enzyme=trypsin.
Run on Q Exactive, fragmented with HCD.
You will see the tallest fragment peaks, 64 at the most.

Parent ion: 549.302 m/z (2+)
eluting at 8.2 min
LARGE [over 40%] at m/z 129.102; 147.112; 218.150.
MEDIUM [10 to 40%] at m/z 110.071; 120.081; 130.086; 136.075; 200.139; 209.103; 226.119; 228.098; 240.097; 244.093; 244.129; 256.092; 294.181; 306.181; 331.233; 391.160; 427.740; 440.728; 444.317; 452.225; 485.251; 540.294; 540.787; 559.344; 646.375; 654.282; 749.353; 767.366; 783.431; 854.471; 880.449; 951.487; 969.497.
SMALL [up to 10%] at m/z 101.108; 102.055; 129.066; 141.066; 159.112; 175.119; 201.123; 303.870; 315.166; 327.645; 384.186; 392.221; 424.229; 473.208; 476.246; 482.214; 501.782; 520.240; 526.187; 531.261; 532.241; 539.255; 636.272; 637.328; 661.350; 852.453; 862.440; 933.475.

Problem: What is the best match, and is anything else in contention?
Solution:
- KDAHSN[Deamidated]LLAK - 99%

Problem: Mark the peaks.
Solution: 101.108 a1+, 110.071 H immonium, 129.102 y1-H2O+, 130.086 y1-NH3+, 147.112 y1+, 200.139 y2-H2O+, 201.123 y2-NH3+, 209.103 internal-AH, 218.150 y2+, 226.119 b2-H2O+, 244.129 b2+, 315.166 b3+, 327.645 b6++, 331.233 y3+, 384.186 b7++, 392.221 y7++, 424.229 a4+, 427.740 y8++, 440.728 b8++, 444.317 y4+, 452.225 b4+, 476.246 b9++, 485.251 y9++, 539.255 b5+, 540.294 precursor-H2O++, 540.787 precursor-NH3++, 559.344 y5+, 636.272 b6-H2O+, 646.375 y6+, 654.282 b6+, 749.353 b7-H2O+, 767.366 b7+, 783.431 y7+, 852.453 a8+, 854.471 y8+, 862.440 b8-H2O+, 880.449 b8+, 933.475 b9-H2O+, 951.487 b9+, 969.497 y9+

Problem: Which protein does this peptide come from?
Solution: Protein NipSnap homolog 2 (NIPSNAP2, O75323), residues 58 to 67.

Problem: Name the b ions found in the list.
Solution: b2, b3, b4, b5, b6, b7, b8 and b9.

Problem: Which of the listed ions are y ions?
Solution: y1, y2, y3, y4, y5, y6, y7, y8 and y9.